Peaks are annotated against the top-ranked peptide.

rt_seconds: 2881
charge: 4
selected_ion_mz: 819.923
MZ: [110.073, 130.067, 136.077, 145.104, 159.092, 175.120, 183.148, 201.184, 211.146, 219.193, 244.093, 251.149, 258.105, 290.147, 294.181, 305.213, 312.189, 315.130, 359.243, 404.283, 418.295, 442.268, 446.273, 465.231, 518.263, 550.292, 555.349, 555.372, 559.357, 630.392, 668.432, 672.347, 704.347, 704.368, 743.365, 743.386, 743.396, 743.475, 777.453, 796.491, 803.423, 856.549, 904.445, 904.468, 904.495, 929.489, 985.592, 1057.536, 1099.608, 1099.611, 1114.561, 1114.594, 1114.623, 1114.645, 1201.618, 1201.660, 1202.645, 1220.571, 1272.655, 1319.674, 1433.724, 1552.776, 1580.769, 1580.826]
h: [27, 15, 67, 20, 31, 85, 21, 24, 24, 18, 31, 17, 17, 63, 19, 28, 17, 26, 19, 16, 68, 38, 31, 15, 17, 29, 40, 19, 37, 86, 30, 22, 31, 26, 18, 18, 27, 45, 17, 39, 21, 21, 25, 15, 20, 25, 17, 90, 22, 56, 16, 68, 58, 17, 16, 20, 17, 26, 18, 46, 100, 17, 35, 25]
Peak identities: 175.120 = y(1) +R, 359.243 = y(3) +AL, 446.273 = y(4) +S, 559.357 = y(5) +I, 630.392 = y(6) +A, 743.475 = y(7) +L, 856.549 = y(8) +L, 985.592 = y(9) +E, 442.268 = b(1) +(+304.21)-H, 743.396 = b(4) +TEA, 929.489 = b(5) +W, 1057.536 = b(6) +Q, 315.130 = int. AEN, 110.073 = immonium H, 136.077 = immonium Y, 159.092 = immonium W, 305.213 = cleaved tag
Candidates:
1. (+304.21)-HTEAWQYLGTTQAENEQELLAISALR (confidence 0.90)
Mods: an iTRAQ 8-plex tag on the N-terminus
Elemental formula: C137[13C]7H226N39[15N]O47
Theoretical neutral mass: 3275.6729 Da
Share of listed intensity explained: 34%
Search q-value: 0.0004
From protein: Peroxisomal targeting signal 1 receptor (PEX5, A0ABI7YWV8)
Position in protein: 369-394

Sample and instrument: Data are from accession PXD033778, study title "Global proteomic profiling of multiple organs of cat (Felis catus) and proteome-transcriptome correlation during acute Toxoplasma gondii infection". Species of origin: Felis catus. Cats were orally infected with Toxoplasma gondii PRU cysts or given PBS, and six organs were harvested on day 7 post-infection. iTRAQ 8-plex proteomics compared infected and control cats in each organ. Sample details: time: 7 days post-infection. Proteolytic enzyme: trypsin. Instrument of acquisition: TripleTOF 5600.